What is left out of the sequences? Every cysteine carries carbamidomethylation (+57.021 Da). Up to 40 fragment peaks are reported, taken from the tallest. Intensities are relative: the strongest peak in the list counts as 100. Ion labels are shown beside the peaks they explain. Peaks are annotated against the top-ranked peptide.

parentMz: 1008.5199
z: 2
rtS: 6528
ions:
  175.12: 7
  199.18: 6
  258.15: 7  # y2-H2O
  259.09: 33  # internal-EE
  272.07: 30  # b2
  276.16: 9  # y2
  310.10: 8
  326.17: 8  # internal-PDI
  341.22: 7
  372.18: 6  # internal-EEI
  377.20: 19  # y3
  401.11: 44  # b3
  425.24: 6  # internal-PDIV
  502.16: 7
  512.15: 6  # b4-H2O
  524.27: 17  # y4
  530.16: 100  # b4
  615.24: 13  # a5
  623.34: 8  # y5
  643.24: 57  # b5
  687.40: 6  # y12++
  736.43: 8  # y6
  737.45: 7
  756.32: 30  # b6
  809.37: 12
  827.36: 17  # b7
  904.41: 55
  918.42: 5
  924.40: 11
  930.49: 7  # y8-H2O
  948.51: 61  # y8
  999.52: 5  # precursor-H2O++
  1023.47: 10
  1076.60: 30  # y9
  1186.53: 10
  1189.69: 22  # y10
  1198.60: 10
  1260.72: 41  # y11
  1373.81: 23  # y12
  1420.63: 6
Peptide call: (pyro)-QCEEIIALKPDIVFTEK
Assignment confidence: very high, 99%
Elemental formula: C91H146N20O29S | Calculated monoisotopic mass: 2015.0285 Da | Matched intensity: 79% | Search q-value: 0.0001 | Protein's organism: Bombyx mori | Neutral mass: 2015.025 Da

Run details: The analysed material came from Bombyx mori. Developmental time course of the silkworm Bombyx mori covering egg, larval, pupal and adult stages, profiled by paired proteomics and 3' RNA-seq from the same whole-animal samples. Five pooled replicates per timepoint were measured by label-free single-shot proteomics to characterise stage-specific protein dynamics and compare them with transcripts and with Drosophila melanogaster. Sample details: material: whole animal; time: egg, freshly laid (white); stage: egg. Peptides were generated by digestion with trypsin. Tandem mass spectra were obtained on Orbitrap Exploris 480 by means of HCD fragmentation.